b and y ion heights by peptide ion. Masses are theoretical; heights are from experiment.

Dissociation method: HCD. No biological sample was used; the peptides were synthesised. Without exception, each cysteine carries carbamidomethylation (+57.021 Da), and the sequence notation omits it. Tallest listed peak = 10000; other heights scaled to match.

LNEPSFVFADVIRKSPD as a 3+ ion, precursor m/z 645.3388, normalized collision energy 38
[228.13,10000] b(2);
[231.10,6201] y(2);
[318.13,1300] y(3);
[357.18,1801] b(3);
[407.74,700] y(7)²⁺;
[446.22,600] y(4);
[465.26,400] y(8)²⁺;
[500.77,1000] y(9)²⁺;
[574.31,3401] y(10)²⁺;
[602.33,1500] y(5);
[623.84,1899] y(11)²⁺;
[697.38,1000] y(12)²⁺;
[715.41,1899] y(6);
[740.89,1300] y(13)²⁺;
[787.40,200] b(7);
[789.42,1801] y(14)²⁺;
[814.48,3401] y(7);
[929.51,3899] y(8);
[1000.54,6099] y(9);
[1147.61,9199] y(10);
[1246.68,2900] y(11);
[1393.75,700] y(12);
[1480.78,800] y(13);
[1577.83,200] y(14)

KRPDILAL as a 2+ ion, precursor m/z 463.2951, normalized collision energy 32
[132.10,6699] y(1);
[203.14,5498] y(2);
[249.15,800] b(4)²⁺;
[285.20,1400] b(2);
[305.69,2200] b(5)²⁺;
[362.23,2200] b(6)²⁺;
[397.75,1200] b(7)²⁺;
[497.28,6299] b(4);
[610.37,8901] b(5);
[723.45,10000] b(6);
[794.49,5698] b(7)

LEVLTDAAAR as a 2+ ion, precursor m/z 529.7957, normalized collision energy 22
[175.12,200] y(1);
[243.13,10000] b(2);
[246.16,700] y(2);
[317.19,400] y(3);
[342.20,5098] b(3);
[388.23,700] y(4);
[408.73,1400] y(8)²⁺;
[455.29,1400] b(4);
[473.25,300] y(9)²⁺;
[503.26,2300] y(5);
[556.33,600] b(5);
[604.30,7402] y(6);
[671.36,200] b(6);
[717.39,6802] y(7);
[742.40,200] b(7);
[813.44,200] b(8);
[816.46,9600] y(8);
[945.50,800] y(9)

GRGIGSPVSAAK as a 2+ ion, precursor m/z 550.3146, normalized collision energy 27
[147.11,7700] y(1);
[214.13,900] b(2);
[218.15,6802] y(2);
[289.19,2500] y(3);
[313.17,1100] b(7)²⁺;
[376.22,3701] y(4);
[384.24,700] b(4);
[406.22,3401] b(9)²⁺;
[441.26,900] b(5);
[441.74,1801] b(10)²⁺;
[477.26,1400] b(11)²⁺;
[528.29,2200] b(6);
[572.34,1100] y(6);
[716.39,1700] y(8);
[724.41,5000] b(8);
[811.44,3201] b(9);
[882.48,8398] b(10);
[886.50,1400] y(10);
[953.52,10000] b(11)

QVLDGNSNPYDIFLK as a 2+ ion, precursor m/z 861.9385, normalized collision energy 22
[147.11,2188] y(1);
[228.13,6875] b(2);
[260.20,2500] y(2);
[341.22,3125] b(3);
[407.27,6562] y(3);
[456.25,1875] b(4);
[513.27,625] b(5);
[520.35,2500] y(4);
[627.31,938] b(6);
[635.38,1250] y(5);
[691.83,1250] y(12)²⁺;
[714.34,625] b(7);
[748.38,5312] y(13)²⁺;
[797.91,625] y(14)²⁺;
[798.44,625] y(6);
[828.38,1562] b(8);
[895.49,10000] y(7);
[1009.54,2812] y(8);
[1096.57,3438] y(9);
[1203.53,625] b(11);
[1210.61,1250] y(10);
[1267.63,2812] y(11);
[1316.61,938] b(12);
[1382.66,4062] y(12);
[1463.68,312] b(13);
[1495.74,5000] y(13)

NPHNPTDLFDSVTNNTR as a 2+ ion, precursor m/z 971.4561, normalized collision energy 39
[175.12,2000] y(1);
[212.10,700] b(2);
[276.17,900] y(2);
[349.16,3000] b(3);
[390.21,600] y(3);
[463.20,800] b(4);
[504.25,800] y(4);
[605.30,1500] y(5);
[704.37,800] y(6);
[791.40,10000] y(7);
[889.42,600] b(8);
[906.43,1801] y(8);
[1036.48,200] b(9);
[1053.50,1700] y(9);
[1166.58,3999] y(10);
[1281.61,800] y(11);
[1382.65,800] y(12);
[1479.71,4800] y(13);
[1593.75,1000] y(14)

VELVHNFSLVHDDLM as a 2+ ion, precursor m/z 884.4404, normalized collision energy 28
[229.12,2581] b(2);
[342.20,4194] b(3);
[441.27,968] b(4);
[578.33,1936] b(5);
[630.26,4839] y(5);
[638.35,1936] b(11)²⁺;
[664.31,3225] y(11)²⁺;
[692.37,1290] b(6);
[695.86,3225] b(12)²⁺;
[713.84,968] y(12)²⁺;
[729.32,1290] y(6);
[753.37,10000] b(13)²⁺;
[770.38,1936] y(13)²⁺;
[809.91,6772] b(14)²⁺;
[834.91,645] y(14)²⁺;
[839.44,968] b(7);
[842.41,323] y(7);
[926.47,645] b(8);
[929.44,1290] y(8);
[1039.56,1290] b(9);
[1076.51,1290] y(9);
[1138.63,3547] b(10);
[1190.55,1936] y(10);
[1327.61,2903] y(11);
[1426.68,645] y(12)

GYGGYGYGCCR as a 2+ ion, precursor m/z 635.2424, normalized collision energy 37
[175.12,1600] y(1);
[221.09,2500] b(2);
[278.11,1500] b(3);
[335.14,1300] b(4);
[358.14,200] y(5)²⁺;
[495.18,700] y(3);
[552.20,5200] y(4);
[715.27,2900] y(5);
[772.29,10000] y(6);
[935.35,2000] y(7);
[992.37,1899] y(8);
[1049.39,5898] y(9)

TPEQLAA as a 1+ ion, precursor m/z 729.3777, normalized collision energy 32
[161.09,400] y(2);
[199.11,3201] b(2);
[274.18,300] y(3);
[328.15,3301] b(3);
[402.23,700] y(4);
[456.21,10000] b(4);
[569.29,5098] b(5);
[628.33,900] y(6);
[640.33,1801] b(6)

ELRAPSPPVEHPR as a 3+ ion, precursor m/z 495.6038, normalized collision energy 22
[205.12,200] y(3)²⁺;
[269.64,100] y(4)²⁺;
[272.17,600] y(2);
[327.68,400] b(6)²⁺;
[367.70,900] y(6)²⁺;
[376.21,2000] b(7)²⁺;
[409.23,900] y(3);
[416.23,10000] y(7)²⁺;
[424.73,1300] b(8)²⁺;
[470.27,200] b(4);
[474.27,600] b(9)²⁺;
[538.27,1600] y(4);
[538.79,300] b(10)²⁺;
[607.32,500] b(11)²⁺;
[621.84,300] y(11)²⁺;
[637.34,1801] y(5);
[654.36,5698] b(6);
[734.39,4700] y(6);
[831.45,300] y(7);
[1076.57,100] b(10)

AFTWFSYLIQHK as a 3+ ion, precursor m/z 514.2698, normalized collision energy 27
[147.11,500] y(1);
[219.11,3401] b(2);
[263.16,400] y(4)²⁺;
[284.17,1300] y(2);
[319.70,500] y(5)²⁺;
[320.16,700] b(3);
[401.23,400] y(6)²⁺;
[412.23,1400] y(3);
[444.75,600] y(7)²⁺;
[518.28,3501] y(8)²⁺;
[525.31,3501] y(4);
[611.32,3799] y(9)²⁺;
[638.40,2300] y(5);
[661.85,10000] y(10)²⁺;
[735.38,1100] y(11)²⁺;
[801.46,1400] y(6);
[888.49,3301] y(7);
[1035.56,4299] y(8);
[1221.64,200] y(9)

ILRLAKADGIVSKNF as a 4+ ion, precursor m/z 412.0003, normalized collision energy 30
[166.09,2600] y(1);
[227.18,800] b(2);
[248.13,400] y(4)²⁺;
[280.13,3301] y(2);
[297.67,1200] y(5)²⁺;
[313.53,100] b(9)³⁺;
[348.25,400] b(6)²⁺;
[383.28,1500] b(3);
[383.77,1400] b(7)²⁺;
[408.22,2100] y(3);
[413.26,400] b(12)³⁺;
[441.28,2700] b(8)²⁺;
[469.79,3899] b(9)²⁺;
[493.97,200] b(14)³⁺;
[495.26,10000] y(4);
[496.36,500] b(4);
[511.30,400] y(14)³⁺;
[526.33,1700] b(10)²⁺;
[567.40,3601] b(5);
[594.32,2700] y(5);
[683.43,200] b(13)²⁺;
[695.49,2300] b(6);
[881.56,900] b(8);
[938.58,900] b(9)

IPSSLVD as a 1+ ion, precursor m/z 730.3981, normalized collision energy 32
[211.14,1899] b(2);
[233.11,1200] y(2);
[298.18,1400] b(3);
[346.20,200] y(3);
[385.21,10000] b(4);
[433.23,200] y(4);
[498.29,4099] b(5);
[597.36,2300] b(6);
[617.31,4299] y(6)

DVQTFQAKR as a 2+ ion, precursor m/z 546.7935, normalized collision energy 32
[175.12,2400] y(1);
[215.10,3701] b(2);
[303.21,800] y(2);
[325.19,300] y(5)²⁺;
[343.16,2000] b(3);
[374.25,2000] y(3);
[375.72,600] y(6)²⁺;
[439.75,3201] y(7)²⁺;
[444.21,1000] b(4);
[489.28,1300] y(8)²⁺;
[502.31,3201] y(4);
[649.38,5498] y(5);
[750.43,10000] y(6);
[878.48,6299] y(7)